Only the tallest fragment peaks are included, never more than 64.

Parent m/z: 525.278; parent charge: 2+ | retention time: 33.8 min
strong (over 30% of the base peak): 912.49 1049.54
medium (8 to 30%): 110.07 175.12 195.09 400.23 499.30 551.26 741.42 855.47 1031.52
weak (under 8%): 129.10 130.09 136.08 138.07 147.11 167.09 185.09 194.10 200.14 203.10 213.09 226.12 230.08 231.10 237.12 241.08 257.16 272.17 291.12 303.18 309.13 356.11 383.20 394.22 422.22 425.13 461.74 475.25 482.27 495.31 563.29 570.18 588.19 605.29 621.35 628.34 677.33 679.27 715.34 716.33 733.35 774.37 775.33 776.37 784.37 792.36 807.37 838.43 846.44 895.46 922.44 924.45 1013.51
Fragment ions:
110.07 → imm(H)
167.09 → a_2
175.12 → y_1
195.09 → b_2
226.12 → PQ internal
257.16 → y_2-NH3
291.12 → b_3-H2O
309.13 → b_3
394.22 → a_4
422.22 → b_4
482.27 → y_4-NH3
499.30 → y_4
551.26 → b_5
628.34 → y_5
741.42 → y_6
776.37 → b_7
855.47 → y_7
895.46 → y_8-NH3
912.49 → y_8
1049.54 → parent
Putative IDs:
1. HGNLEPQVR 99%
Chemical formula: C44H72N16O14
Calculated monoisotopic mass: 1048.5414 Da
Share of listed intensity explained: 70%
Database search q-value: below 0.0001
Observed mass: 1048.541 Da
Order not shown by the fragments: P6-Q7
Probably mixed in: EEDNYPQR [z=2] - y_2 303.18, y_3 400.23, y_4 563.29, y_5 677.33, y_6 792.36

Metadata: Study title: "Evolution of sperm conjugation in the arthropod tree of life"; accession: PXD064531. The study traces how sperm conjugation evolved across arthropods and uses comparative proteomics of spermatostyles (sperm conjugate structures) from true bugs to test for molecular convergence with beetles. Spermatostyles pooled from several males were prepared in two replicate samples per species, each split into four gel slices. Conditions of this sample: organism: Cuerna striata; material: spermatostyles (pooled from several males); extract: SDS-PAGE gel slice, in-gel tryptic digest; fraction: gel slice 2. Digestion: trypsin. Spectrometer: Orbitrap Fusion Lumos.